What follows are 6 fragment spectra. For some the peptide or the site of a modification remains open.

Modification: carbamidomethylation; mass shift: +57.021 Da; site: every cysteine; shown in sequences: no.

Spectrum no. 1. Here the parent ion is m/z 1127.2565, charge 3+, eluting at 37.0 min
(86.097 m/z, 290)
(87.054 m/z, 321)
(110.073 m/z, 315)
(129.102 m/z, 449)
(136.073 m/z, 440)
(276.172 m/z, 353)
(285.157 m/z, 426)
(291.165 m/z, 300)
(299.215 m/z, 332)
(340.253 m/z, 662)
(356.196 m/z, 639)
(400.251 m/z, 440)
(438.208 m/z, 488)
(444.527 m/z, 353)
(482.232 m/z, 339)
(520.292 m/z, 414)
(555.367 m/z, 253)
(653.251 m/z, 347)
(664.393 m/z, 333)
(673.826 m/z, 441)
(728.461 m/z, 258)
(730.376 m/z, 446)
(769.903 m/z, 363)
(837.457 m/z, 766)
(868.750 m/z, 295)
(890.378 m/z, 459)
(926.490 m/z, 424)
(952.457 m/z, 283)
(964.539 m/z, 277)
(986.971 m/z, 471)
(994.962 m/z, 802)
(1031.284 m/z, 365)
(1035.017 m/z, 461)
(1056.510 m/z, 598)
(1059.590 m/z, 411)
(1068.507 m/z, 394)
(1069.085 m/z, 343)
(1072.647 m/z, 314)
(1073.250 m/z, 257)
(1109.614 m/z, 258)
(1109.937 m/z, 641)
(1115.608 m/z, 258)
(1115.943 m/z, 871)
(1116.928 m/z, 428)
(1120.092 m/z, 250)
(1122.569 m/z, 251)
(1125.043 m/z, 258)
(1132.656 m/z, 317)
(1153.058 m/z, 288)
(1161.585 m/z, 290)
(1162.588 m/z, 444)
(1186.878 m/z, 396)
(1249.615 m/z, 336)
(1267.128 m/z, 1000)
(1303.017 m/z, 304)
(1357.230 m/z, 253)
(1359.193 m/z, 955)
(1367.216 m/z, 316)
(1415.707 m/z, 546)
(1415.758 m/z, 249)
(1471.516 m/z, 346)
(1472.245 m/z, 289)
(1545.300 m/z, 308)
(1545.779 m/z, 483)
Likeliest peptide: NFGSYVTHETKHFIYFYLGQVAILLFKSG
Probability: 60%
Fragment annotation:
mz,ion
86.10,imm(L/I)
87.05,a1
110.07,imm(H)
136.07,imm(Y)
291.17,y3
664.39,y6
1132.66,y11
1153.06,b19^2+
1545.30,b26^2+

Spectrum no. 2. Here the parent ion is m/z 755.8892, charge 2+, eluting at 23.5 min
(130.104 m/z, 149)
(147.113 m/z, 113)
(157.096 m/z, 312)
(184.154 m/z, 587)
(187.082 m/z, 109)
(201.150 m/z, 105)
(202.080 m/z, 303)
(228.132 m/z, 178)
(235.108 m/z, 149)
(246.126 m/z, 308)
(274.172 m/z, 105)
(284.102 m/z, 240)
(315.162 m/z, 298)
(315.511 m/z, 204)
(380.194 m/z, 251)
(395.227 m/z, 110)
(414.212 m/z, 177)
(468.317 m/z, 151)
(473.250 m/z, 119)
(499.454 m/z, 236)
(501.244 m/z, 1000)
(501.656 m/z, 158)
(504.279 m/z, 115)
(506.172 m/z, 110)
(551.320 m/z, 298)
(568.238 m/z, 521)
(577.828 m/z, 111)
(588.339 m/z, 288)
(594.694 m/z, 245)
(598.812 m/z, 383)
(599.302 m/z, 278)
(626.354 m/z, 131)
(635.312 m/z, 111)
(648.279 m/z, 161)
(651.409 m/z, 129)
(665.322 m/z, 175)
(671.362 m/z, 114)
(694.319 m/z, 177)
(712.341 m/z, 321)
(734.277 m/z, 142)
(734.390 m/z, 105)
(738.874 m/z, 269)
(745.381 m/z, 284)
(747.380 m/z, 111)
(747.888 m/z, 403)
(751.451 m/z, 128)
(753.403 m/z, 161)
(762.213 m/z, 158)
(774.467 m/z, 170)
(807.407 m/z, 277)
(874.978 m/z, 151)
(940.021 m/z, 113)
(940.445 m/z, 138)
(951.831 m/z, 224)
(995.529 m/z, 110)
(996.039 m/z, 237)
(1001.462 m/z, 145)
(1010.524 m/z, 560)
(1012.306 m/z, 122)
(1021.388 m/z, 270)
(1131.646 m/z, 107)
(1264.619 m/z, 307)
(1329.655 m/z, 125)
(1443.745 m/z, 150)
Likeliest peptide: SNLWPGAYAYAIGK
Probability: 90%
Molecular formula: C72H103N17O19
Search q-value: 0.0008
Order not shown by the fragments: S1-N2, P5-A9, Y10-G13
Fragment annotation:
mz,ion
147.11,y1
202.08,b2
315.16,b3
414.21,int. NLW
473.25,a4
501.24,b4
551.32,y5
598.81,y11^2+
747.38,parent-NH3^2+
1010.52,y10

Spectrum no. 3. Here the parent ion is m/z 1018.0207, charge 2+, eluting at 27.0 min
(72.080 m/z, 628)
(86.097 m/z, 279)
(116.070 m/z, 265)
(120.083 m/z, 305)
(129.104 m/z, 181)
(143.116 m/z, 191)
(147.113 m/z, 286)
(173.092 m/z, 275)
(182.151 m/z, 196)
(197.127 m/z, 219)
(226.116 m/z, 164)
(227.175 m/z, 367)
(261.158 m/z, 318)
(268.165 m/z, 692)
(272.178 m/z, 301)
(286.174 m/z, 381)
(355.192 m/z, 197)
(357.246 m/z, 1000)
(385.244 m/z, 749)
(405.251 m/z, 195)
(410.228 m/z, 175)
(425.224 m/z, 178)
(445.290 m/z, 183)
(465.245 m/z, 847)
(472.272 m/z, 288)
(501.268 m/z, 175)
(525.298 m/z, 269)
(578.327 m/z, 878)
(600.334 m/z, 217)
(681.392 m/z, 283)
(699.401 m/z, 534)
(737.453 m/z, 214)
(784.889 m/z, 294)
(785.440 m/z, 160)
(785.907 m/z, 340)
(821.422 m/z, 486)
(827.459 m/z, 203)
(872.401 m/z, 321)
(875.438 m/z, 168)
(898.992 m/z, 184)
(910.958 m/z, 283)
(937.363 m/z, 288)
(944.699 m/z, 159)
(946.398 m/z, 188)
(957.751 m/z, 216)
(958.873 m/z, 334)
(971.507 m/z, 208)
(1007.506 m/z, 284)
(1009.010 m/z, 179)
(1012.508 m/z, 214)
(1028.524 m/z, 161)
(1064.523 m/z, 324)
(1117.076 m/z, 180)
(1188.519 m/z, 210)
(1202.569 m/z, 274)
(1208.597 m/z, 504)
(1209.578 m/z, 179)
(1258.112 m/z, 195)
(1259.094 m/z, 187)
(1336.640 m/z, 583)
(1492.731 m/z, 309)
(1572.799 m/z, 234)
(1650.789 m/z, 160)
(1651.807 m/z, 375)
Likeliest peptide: LTAVSAGVQGSGWGWLGFNK
Probability: 99%
Molecular formula: C94H139N25O26
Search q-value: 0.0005
Order not shown by the fragments: L1-T2, G10-S11, G14-W15, G17-F18
Fragment annotation:
mz,ion
72.08,imm(V)
86.10,imm(L/I)
120.08,imm(F)
147.11,y1
173.09,int. TA
197.13,b2-H2O
261.16,y2
268.17,b3-H2O
286.17,b3
357.25,a4
385.24,b4
465.25,y4
472.27,b5
525.30,b6-H2O
578.33,y5
600.33,b7
681.39,b8-H2O
699.40,b8
821.42,y7
827.46,b9
875.44,y17^2+
910.96,y18^2+
971.51,b11
1007.51,y8
1009.01,parent-H2O^2+
1028.52,b12
1064.52,y9
1208.60,y11
1336.64,y12
1492.73,y14
1650.79,y16

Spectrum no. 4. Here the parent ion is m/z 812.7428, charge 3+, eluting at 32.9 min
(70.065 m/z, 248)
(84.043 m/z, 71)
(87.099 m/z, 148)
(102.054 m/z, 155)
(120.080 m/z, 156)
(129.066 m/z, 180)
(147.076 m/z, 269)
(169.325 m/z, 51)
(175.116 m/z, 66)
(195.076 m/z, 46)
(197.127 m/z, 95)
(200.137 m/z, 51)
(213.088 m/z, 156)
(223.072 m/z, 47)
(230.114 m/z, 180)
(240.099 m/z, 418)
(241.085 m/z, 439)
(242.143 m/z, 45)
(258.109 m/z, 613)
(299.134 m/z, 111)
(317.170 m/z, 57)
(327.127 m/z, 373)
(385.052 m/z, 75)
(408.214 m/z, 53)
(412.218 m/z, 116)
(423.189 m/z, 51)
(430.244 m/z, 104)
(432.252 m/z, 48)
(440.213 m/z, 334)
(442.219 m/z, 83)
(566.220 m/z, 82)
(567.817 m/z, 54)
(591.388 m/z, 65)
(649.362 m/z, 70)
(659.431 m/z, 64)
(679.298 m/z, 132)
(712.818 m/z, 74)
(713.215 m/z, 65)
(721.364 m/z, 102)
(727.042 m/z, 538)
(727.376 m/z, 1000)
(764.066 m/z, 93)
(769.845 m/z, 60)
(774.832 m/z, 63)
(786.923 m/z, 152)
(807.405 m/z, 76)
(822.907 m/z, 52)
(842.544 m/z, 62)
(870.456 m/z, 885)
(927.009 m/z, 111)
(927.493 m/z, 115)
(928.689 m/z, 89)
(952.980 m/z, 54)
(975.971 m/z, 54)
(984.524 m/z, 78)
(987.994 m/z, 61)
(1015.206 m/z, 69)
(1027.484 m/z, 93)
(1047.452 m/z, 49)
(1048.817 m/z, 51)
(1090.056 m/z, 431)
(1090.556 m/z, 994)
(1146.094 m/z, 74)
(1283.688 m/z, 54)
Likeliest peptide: EQPDNIPAFAAAYFENLLEKR
Probability: 90%
Molecular formula: C111H166N28O34
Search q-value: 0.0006
Order not shown by the fragments: E1-Q2, P3-N5, P7-L18, E19-K20
Fragment annotation:
mz,ion
70.07,imm(P)
84.04,imm(E-H2O)
102.05,a1
120.08,imm(F)
175.12,y1
230.11,a2
240.10,b2-H2O
241.09,b2-NH3
258.11,b2
327.13,int. PDN
432.25,y3
440.21,int. PDNI
566.22,b5-H2O
679.30,b6-H2O
727.04,y19^3+
727.38,y19^3+ iso1
870.46,y15^2+
927.01,y16^2+
1090.06,y19^2+
1090.56,y19^2+ iso1

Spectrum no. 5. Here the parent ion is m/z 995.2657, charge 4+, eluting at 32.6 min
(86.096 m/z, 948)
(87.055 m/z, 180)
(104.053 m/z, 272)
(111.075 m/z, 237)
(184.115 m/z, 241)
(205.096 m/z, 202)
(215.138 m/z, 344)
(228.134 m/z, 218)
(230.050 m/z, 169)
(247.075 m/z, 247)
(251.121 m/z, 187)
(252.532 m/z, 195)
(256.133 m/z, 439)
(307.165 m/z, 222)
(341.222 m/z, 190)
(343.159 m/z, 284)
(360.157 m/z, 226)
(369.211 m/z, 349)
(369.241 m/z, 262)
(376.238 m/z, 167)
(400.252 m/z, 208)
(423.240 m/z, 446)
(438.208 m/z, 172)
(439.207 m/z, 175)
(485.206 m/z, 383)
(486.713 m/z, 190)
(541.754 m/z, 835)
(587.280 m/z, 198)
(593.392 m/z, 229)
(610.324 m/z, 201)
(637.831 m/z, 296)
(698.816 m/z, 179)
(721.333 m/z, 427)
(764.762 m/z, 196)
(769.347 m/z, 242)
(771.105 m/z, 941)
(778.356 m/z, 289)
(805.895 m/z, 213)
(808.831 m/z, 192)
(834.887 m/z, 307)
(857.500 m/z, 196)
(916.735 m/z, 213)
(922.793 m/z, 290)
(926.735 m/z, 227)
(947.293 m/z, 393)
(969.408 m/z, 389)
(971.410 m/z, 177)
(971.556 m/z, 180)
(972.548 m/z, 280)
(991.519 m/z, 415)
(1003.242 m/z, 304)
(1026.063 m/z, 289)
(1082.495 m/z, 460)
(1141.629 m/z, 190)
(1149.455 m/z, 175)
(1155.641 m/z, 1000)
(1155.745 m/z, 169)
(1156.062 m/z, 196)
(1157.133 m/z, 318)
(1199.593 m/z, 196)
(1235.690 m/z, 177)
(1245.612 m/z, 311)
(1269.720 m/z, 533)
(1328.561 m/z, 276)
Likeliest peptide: HLEGMSDQAIMDLNLPTGIPIVYELDAALKPTKPMR
Probability: 60%
Fragment annotation:
mz,ion
86.10,imm(L/I)
87.06,imm(N)
104.05,imm(M)
343.16,int. DLN
360.16,int. IMD
369.21,int. LPTG
485.21,b9^2+
541.75,b10^2+
721.33,b13^2+
769.35,b14-H2O^2+
778.36,b14^2+
834.89,b15^2+
857.50,y7
969.41,b9
971.56,y17^2+
1082.50,b10
1155.64,y21^2+
1328.56,b12

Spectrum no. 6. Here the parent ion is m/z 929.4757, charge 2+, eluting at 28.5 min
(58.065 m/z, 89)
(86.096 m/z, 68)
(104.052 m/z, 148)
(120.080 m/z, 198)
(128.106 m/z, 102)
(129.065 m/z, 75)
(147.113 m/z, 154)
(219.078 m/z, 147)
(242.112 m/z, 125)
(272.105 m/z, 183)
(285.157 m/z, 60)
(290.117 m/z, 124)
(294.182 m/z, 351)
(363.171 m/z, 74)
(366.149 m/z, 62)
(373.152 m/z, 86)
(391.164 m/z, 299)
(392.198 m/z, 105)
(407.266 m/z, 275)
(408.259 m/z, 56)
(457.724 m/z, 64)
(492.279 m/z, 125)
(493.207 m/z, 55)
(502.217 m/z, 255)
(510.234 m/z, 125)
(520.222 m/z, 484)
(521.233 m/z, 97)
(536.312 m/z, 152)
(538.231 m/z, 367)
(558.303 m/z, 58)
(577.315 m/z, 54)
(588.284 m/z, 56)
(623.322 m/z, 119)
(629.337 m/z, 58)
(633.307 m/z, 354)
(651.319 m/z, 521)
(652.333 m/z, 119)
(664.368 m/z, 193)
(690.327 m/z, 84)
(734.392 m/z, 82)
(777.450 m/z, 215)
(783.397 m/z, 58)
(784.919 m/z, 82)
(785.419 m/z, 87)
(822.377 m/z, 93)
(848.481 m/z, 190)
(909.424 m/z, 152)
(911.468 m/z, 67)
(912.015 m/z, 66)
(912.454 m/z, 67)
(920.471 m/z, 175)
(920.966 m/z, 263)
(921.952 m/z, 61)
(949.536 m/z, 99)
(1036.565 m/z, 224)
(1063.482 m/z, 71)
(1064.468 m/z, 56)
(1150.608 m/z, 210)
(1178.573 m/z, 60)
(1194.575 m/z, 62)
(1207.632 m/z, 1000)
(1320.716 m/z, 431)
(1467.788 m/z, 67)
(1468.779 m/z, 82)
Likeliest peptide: MSATFIGNSTAIQELFK
Probability: 60%
Other contenders: M[+15.9949]AATFIGNSTAIQELFK - 35%
Fragment annotation (first sequence):
mz,ion
86.10,imm(L/I)
104.05,imm(M)
120.08,imm(F)
147.11,y1
219.08,b2
272.11,b3-H2O
285.16,int. IGN
290.12,b3
294.18,y2
363.17,a4
373.15,b4-H2O
391.16,b4
407.27,y3
510.23,a5
520.22,b5-H2O
536.31,y4
538.23,b5
623.32,a6
633.31,b6-H2O
651.32,b6
664.37,y5
690.33,b7-H2O
734.39,y13^2+
777.45,y6
784.92,y14^2+
785.42,y14^2+ iso1
822.38,b8
848.48,y7
909.42,b9
920.47,parent-H2O^2+
920.97,parent-NH3^2+
949.54,y8
1036.57,y9
1063.48,b11-H2O
1064.47,b11-NH3
1150.61,y10
1194.58,b12
1207.63,y11
1320.72,y12
1467.79,y13
1468.78,y13 iso1

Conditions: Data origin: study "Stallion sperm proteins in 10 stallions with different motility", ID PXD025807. The sample was taken from Equus caballus. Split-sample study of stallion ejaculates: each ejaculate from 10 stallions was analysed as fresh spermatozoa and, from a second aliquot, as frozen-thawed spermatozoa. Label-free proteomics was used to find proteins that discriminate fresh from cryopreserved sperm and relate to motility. Protease: trypsin. The peptide ions were fragmented by CID.